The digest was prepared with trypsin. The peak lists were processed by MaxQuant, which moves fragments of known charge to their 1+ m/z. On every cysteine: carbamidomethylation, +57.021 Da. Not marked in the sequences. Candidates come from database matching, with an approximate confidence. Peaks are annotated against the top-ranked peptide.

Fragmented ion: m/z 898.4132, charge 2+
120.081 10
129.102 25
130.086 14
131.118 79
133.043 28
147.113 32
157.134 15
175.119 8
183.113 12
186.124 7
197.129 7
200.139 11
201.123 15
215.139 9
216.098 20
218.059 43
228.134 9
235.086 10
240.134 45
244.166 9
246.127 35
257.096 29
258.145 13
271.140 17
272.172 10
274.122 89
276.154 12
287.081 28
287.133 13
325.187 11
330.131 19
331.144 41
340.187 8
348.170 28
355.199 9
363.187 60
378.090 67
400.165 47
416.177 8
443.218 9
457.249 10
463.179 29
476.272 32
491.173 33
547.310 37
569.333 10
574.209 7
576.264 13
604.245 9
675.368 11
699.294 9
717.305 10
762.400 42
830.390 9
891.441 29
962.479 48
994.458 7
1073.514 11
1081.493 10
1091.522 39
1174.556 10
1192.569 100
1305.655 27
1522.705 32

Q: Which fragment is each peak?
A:
147.113 y(1) +K
276.154 y(2) +E
363.187 y(3) +S
476.272 y(4) +L
547.310 y(5) +A
675.368 y(6) +Q
762.400 y(7) +S
891.441 y(8) +E
962.479 y(9) +A
1091.522 y(10) +E
1192.569 y(11) +T
1305.655 y(12) +I
1522.705 y(14) +GC
274.122 b(2) +LC
331.144 b(3) +G
491.173 b(4) +C
129.102 y(1)-H2O
130.086 y(1)-NH3
258.145 y(2)-H2O
1073.514 y(10)-H2O
1174.556 y(11)-H2O
246.127 a(2)
463.179 a(4)
183.113 internal-LS-H2O
197.129 internal-IT-H2O
201.123 internal-LS
215.139 internal-IT
216.098 internal-SQ
218.059 internal-CG
287.133 internal-SQA
330.131 internal-EAE
378.090 internal-CGC
416.177 internal-AESQ
133.043 Imm-C(cam)

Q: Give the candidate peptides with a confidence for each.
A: LCGCITEAESQALSEK - confident

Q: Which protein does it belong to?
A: HEAT repeat-containing protein 5B isoform X1 (LOC118277822, A0A9R0E0S1, Spodoptera frugiperda), residues 886 to 901 (not unique: other genes encoding it, 1).

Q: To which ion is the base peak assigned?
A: Peak at m/z 1192.569, assigned y(11): the last 11 residues (TEAESQALSEK), charge 1+.